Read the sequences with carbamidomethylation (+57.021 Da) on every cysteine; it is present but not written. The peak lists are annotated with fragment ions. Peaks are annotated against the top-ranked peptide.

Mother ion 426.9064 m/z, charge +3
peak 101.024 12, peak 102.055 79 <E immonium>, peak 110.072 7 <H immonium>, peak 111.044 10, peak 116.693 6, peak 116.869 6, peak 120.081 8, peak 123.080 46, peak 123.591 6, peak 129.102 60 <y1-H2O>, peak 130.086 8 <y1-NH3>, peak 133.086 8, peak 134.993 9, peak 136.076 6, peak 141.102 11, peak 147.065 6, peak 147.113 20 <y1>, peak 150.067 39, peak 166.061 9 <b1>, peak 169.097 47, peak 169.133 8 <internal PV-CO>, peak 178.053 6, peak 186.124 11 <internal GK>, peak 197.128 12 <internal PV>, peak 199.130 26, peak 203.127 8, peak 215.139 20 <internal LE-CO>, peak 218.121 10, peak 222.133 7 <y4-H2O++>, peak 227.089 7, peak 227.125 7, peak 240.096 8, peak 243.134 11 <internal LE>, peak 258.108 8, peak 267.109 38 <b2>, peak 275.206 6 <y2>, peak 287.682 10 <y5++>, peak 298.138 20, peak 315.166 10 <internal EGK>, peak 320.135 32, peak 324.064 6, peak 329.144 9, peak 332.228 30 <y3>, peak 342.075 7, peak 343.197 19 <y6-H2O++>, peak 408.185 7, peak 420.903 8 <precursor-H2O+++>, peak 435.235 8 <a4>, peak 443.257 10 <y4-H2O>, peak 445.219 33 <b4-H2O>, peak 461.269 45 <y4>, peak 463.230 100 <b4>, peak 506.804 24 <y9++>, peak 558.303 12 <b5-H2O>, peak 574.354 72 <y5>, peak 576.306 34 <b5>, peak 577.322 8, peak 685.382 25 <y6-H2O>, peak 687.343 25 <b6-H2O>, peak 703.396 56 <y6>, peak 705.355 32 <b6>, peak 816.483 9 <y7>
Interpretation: [Formyl]-HTPVLELEGKK, likely / HT[Formyl]PVLELEGKK, long shot
Same sequence; the site is what is uncertain.
Protein's organism: Mus musculus

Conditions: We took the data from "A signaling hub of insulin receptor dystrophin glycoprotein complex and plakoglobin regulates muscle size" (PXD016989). The sample was obtained from Mus musculus. Sample conditions: extract: anion exchange (Resource Q) protein complex fraction, SDS-PAGE lane in-gel digest. Enzyme used for proteolysis: trypsin. The measurements used Q Exactive as the mass spectrometer and HCD for fragmentation.